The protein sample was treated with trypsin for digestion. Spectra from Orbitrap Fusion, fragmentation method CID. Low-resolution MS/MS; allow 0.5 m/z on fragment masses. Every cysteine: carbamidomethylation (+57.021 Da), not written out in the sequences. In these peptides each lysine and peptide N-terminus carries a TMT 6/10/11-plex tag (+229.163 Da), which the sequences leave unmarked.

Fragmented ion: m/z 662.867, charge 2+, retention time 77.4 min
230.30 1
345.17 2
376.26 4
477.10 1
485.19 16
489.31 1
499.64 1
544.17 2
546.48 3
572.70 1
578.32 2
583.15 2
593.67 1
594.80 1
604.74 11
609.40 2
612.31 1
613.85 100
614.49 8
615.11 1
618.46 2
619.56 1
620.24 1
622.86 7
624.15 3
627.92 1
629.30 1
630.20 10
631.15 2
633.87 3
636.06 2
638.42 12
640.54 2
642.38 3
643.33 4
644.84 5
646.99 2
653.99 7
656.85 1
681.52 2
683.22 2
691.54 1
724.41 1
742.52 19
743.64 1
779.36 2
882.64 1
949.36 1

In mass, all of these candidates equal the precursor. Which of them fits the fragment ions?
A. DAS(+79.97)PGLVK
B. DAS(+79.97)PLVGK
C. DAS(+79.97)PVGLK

Answer: C (DAS(+79.97)PVGLK).

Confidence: 0.99
Annotated peaks: 376.26 -> y1, 485.19 -> b3-98, 546.48 -> y3, 613.85 -> p-98^2, 653.99 -> p-18^2, 742.52 -> y5, 743.64 -> y5 M+1, 882.64 -> y7-98